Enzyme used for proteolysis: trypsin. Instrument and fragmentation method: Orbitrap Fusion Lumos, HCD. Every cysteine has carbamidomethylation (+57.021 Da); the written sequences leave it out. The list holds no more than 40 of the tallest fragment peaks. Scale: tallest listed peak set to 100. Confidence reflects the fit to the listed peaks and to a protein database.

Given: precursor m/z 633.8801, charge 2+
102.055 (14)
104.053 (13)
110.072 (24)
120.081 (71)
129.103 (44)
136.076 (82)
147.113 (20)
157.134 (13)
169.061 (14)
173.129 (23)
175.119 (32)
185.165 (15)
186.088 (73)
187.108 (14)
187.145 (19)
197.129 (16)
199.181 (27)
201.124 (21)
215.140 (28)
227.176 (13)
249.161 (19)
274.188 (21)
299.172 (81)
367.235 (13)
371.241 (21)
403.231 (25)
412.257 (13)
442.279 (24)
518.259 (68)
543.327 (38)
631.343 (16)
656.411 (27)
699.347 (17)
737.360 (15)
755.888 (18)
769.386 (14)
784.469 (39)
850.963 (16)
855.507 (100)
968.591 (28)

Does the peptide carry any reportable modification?
The answer is no.

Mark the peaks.
169.06 -> b2-NH3; 175.12 -> y1; 186.09 -> b2; 187.15 -> internal LT-CO; 197.13 -> internal PV; 199.18 -> internal LI-CO; 215.14 -> internal LT; 227.18 -> internal LI; 274.19 -> y2; 299.17 -> b3; 371.24 -> y3; 412.26 -> b4; 442.28 -> y4; 543.33 -> y5; 656.41 -> y6; 784.47 -> y7; 855.51 -> y8; 968.59 -> y9

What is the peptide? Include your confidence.
ANLIAQLTAPVR (0.99)